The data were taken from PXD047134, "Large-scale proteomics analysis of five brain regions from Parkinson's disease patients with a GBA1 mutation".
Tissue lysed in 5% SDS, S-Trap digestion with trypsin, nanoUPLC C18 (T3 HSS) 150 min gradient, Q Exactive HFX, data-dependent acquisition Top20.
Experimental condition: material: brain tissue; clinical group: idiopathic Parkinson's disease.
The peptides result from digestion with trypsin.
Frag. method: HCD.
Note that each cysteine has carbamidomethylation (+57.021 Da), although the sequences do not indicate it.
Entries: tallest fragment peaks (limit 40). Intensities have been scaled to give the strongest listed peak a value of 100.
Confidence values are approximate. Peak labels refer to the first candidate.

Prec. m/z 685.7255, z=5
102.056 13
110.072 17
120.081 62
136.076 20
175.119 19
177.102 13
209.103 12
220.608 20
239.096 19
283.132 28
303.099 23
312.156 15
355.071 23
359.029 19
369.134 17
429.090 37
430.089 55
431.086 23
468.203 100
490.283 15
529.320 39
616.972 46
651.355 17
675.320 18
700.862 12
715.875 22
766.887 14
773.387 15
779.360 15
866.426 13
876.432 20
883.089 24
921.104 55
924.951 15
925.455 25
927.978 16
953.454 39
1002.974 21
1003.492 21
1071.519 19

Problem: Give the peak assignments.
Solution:
  175.119 y1
  490.283 y4
  529.320 y9^2
  651.355 y11^2
  715.875 y12^2
  773.387 y13^2
  866.426 y15^2
  953.454 y17^2
  1071.519 y19^2
  921.104 y24^3
  209.103 b2
  369.134 b3
  468.203 b4
  283.132 b5^2
  779.360 b7
  312.156 int PVD
  102.056 E immonium
  110.072 H immonium
  120.081 F immonium

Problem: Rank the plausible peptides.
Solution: HACVPVDFEEVHVSSN(deam)ADEEDIRNAIMAIR
Confidence in the match: 95%

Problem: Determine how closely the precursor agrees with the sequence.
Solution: The m/z calculates to 685.7237, so the error is +2.6 ppm.